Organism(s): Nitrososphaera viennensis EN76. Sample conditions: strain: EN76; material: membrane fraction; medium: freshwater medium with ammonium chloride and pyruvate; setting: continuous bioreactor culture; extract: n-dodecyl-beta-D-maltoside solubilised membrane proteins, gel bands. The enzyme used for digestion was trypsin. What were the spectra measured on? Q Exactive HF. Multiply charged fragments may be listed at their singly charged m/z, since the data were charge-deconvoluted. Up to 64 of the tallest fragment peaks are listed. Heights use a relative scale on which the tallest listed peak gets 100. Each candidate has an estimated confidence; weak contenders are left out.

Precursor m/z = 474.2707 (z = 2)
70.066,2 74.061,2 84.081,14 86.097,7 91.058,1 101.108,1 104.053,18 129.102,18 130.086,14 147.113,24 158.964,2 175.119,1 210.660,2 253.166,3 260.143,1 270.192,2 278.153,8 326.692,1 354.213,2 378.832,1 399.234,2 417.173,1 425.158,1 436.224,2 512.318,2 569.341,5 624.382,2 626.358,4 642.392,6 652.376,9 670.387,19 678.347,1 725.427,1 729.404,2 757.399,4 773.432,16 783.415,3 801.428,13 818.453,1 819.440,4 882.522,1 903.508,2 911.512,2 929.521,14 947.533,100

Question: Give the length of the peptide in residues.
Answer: The peptide is 8 residues long.

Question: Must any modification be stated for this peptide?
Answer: No, none.

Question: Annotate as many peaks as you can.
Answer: 74.061 (immonium T); 84.081 (immonium K-NH3); 86.097 (immonium L/I); 101.108 (immonium K); 104.053 (immonium M); 129.102 (y1-H2O); 130.086 (y1-NH3); 147.113 (y1); 253.166 (b2-NH3); 260.143 (y2-H2O); 270.192 (b2); 278.153 (y2); 326.692 (b6-H2O^2); 399.234 (b3); 436.224 (y4); 512.318 (b4); 569.341 (b5); 642.392 (a6); 652.376 (b6-H2O); 670.387 (b6); 678.347 (y6); 773.432 (a7); 783.415 (b7-H2O); 801.428 (b7); 947.533 (precursor)

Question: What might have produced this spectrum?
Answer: IREIGTMK (prob. 99%)

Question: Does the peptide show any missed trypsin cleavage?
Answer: Missed sites: 1, after R2.

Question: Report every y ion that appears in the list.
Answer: y1, y2, y4 and y6.